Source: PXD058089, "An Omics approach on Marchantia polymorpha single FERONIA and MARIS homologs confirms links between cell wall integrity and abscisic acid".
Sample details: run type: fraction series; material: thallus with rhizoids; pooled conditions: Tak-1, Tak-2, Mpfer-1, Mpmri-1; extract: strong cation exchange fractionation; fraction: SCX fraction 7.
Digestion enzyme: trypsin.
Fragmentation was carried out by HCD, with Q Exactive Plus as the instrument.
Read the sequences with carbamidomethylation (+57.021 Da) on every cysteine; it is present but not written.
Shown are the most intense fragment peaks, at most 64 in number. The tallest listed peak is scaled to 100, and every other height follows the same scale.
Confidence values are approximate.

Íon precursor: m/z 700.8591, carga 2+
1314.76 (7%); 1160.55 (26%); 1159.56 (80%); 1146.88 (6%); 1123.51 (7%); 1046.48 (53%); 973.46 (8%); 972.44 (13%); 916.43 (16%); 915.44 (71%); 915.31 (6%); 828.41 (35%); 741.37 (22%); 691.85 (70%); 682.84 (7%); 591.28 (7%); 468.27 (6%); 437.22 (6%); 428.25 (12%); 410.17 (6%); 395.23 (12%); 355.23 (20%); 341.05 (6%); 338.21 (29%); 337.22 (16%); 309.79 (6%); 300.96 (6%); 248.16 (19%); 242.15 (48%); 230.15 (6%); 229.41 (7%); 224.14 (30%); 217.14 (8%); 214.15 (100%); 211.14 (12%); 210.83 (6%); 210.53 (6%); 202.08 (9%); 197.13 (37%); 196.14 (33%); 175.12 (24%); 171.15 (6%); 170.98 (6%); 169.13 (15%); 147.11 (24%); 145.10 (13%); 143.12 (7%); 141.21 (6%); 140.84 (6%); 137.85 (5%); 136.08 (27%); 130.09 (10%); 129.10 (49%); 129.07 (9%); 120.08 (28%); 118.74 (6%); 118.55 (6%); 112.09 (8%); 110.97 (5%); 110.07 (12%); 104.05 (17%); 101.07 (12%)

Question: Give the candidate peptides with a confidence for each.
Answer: QILMSSGSTTFTK
Est. probability: 99%

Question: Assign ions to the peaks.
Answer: a1 101.07; imm M 104.05; imm F 120.08; y1-18 129.10; y1-17 130.09; y1 147.11; a2 214.15; b2-18 224.14; y2-18 230.15; b2 242.15; y2 248.16; b3-18 337.22; b3-17 338.21; b3 355.23; y3 395.23; b4-18 468.27; prec-18^2 691.85; y7 741.37; y8 828.41; y9 915.44; y10 1046.48; y11 1159.56